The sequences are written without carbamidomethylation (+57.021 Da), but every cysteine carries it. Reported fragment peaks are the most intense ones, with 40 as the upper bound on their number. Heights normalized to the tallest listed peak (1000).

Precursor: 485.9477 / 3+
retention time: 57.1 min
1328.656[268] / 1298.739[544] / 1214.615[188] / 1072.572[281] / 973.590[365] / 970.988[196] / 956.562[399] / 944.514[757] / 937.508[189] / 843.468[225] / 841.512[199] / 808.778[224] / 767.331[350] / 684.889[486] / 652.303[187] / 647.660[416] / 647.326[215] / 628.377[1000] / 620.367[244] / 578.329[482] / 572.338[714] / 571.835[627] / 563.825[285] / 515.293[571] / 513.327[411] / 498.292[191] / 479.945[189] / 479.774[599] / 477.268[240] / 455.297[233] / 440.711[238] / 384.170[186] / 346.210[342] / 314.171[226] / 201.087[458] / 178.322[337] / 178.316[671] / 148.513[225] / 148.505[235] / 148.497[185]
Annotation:
| m/z | ion |
|---|---|
| 479.774 | y8++ |
| 515.293 | y9++ +A |
| 571.835 | y10++ +L |
| 628.377 | y11++ +L |
| 513.327 | z4 |
| 563.825 | z10++ |
| 620.367 | z11++ +L |
| 684.889 | z12++ +E |
| 201.087 | b2 +AE |
| 314.171 | b3 +L |
| 498.292 | b5 +LA |
| 572.338 | c6 |
| 843.468 | c8 +DR |
| 944.514 | c9 +T |
| 1072.572 | c10 +Q |
| 1298.739 | c12 +IL |
| 479.945 | parent-H2O+++ |
Proposed sequence: AELLAGDRTQILR (99%)
Mods: none
Molecular formula: C62H110N20O20
Monoisotopic mass: 1454.8205 Da
Precursor mass error: +0.5 ppm
Backbone bonds with an ion: 10 of 12
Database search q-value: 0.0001
Order not fixed by the main ion series: D7-R8

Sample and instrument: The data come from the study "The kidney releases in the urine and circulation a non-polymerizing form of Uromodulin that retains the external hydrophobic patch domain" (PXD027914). Sample conditions: organism: Homo sapiens; method: Orbitrap Fusion Lumos, trypsin digest, EThcD. Digestion was done with trypsin. Note that fragmentation was by EThcD.